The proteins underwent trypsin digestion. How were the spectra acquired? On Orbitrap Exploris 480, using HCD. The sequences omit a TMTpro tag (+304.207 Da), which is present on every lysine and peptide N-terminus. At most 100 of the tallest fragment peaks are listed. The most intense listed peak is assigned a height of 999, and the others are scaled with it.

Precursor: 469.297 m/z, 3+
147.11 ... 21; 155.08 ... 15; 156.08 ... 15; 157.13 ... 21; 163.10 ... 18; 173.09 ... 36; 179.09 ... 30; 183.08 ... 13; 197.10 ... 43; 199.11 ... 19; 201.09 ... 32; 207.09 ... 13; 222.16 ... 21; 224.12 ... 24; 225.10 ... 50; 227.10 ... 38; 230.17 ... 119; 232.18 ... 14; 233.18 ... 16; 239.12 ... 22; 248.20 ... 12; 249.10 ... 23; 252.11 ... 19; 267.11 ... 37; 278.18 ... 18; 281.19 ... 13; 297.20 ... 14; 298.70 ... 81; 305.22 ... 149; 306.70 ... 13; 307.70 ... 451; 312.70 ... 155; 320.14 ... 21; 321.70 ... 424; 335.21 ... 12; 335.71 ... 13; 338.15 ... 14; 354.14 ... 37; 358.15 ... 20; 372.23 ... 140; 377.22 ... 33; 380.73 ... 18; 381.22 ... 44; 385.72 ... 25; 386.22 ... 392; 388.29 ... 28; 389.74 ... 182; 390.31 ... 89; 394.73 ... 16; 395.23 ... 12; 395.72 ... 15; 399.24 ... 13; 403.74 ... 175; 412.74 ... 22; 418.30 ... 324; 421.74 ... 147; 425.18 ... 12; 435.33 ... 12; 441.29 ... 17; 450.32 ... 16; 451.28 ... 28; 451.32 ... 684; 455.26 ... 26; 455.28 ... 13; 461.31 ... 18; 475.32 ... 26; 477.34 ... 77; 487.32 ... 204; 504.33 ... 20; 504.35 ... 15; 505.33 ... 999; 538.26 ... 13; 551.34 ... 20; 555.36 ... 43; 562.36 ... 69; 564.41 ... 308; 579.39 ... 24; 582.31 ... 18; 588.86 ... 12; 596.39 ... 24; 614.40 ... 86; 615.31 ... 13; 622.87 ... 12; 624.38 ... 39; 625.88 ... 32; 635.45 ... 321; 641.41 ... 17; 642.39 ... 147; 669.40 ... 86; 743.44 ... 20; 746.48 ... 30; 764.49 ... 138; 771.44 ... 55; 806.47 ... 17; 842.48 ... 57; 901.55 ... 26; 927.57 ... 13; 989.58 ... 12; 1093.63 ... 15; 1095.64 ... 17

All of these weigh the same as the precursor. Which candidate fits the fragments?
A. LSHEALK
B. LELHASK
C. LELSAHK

Choice A, LSHEALK. Matched b and y ion counts: 14 for A, 3 for B and 2 for C.

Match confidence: confident
Matched peaks: 451.32 is y1 | 564.41 is y2 | 635.45 is y3 | 764.49 is y4 | 901.55 is y5 | 451.28 is y5(2+) | 418.30 is b1 | 505.33 is b2 | 642.39 is b3 | 321.70 is b3(2+) | 771.44 is b4 | 386.22 is b4(2+) | 842.48 is b5 | 421.74 is b5(2+) | 746.48 is y4-18 | 487.32 is b2-18 | 624.38 is b3-18 | 312.70 is b3-18(2+) | 377.22 is b4-18(2+) | 412.74 is b5-18(2+) | 390.31 is a1 | 477.34 is a2 | 614.40 is a3 | 743.44 is a4 | 173.09 is EA-28 internal | 183.08 is EA-18 internal | 197.10 is SH-28 internal | 201.09 is EA internal | 207.09 is SH-18 internal | 225.10 is SH internal | 239.12 is HE-28 internal | 249.10 is HE-18 internal | 267.11 is HE internal | 320.14 is HEA-18 internal | 338.15 is HEA internal | 354.14 is SHE internal | 425.18 is SHEA internal | 305.22 is tag ion